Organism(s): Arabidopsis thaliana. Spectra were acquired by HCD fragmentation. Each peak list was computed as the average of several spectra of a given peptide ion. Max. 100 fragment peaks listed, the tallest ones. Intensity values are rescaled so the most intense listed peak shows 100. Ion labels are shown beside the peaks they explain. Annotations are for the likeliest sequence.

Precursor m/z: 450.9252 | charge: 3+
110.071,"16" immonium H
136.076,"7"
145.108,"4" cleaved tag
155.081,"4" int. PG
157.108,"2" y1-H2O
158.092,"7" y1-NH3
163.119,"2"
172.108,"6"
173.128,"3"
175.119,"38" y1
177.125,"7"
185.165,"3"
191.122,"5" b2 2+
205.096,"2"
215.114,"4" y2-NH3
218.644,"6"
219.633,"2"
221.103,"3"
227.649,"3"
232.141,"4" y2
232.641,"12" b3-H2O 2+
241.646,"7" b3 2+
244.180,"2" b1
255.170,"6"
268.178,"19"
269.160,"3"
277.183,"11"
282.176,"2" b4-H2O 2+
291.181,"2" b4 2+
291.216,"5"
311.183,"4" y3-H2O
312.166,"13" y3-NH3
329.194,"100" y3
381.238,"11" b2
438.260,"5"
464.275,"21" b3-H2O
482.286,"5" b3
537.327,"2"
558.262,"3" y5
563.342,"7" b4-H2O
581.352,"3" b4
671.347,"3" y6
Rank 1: [+144.1021]-VHTVVLNDPGR (0.99)
Calculated mass: 1349.7537 Da
Intensity explained: 75%
Organism: Arabidopsis thaliana
Residues the ladder does not order: N7-D8